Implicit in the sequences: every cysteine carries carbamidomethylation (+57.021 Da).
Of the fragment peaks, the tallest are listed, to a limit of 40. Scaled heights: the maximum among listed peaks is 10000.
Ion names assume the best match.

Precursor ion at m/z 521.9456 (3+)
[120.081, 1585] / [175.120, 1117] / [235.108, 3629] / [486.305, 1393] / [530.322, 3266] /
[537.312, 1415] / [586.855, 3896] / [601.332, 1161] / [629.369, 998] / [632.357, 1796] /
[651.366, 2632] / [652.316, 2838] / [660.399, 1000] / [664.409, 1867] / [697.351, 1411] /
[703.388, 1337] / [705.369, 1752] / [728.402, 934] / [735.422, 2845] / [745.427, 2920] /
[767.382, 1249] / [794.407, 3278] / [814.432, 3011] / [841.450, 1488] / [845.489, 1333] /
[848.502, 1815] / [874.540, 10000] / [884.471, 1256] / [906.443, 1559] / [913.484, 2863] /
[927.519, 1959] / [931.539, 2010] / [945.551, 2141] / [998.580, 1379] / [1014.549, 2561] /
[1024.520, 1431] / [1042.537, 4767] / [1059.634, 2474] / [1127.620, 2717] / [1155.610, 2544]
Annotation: 537.312 -> y10^2; 651.366 -> y12^2; 235.108 -> a2; 120.081 -> immonium F
Leading candidate: DFEVVDRFPGAALK
Est. probability: 0.60
Neutral mass: 1562.815 Da

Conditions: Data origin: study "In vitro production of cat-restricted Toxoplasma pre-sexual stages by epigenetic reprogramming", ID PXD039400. The study covers Homo sapiens and Toxoplasma gondii RH. Sample details: strain: RH AP2XII-1 mAID / AP2XI-2 mAID; material: infected human foreskin fibroblast cells; genotype: AP2XII-1 and AP2XI-2 conditional double knockdown (auxin-inducible degron); treatment: indole-3-acetic acid (AP2 depletion); time: 48 h; medium: DMEM with 10% fetal bovine serum. Proteins were cut into peptides with trypsin. Recorded on Q Exactive HF.